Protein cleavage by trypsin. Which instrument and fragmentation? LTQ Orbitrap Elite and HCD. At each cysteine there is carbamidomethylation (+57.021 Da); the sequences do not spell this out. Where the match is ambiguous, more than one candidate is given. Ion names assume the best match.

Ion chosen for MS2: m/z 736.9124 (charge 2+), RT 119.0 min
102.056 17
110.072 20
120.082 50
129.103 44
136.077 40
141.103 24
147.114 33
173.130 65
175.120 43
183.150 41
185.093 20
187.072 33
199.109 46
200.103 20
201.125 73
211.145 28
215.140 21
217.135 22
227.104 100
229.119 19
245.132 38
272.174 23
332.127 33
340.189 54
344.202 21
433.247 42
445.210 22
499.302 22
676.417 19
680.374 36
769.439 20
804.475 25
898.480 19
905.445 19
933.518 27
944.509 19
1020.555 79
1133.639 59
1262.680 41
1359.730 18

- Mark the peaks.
  m/z 1020.555: y8
m/z 1133.639: y9
m/z 340.189: b3
m/z 120.082: immonium F
m/z 175.120: y1
m/z 183.150: a2
m/z 1262.680: y10
m/z 680.374: y11++
m/z 211.145: b2
m/z 933.518: y7
m/z 804.475: y6
m/z 676.417: y5
m/z 1359.730: y11
m/z 102.056: immonium E

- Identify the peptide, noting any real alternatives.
    IPELSEQFQILR: 99%

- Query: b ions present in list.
  b2 and b3.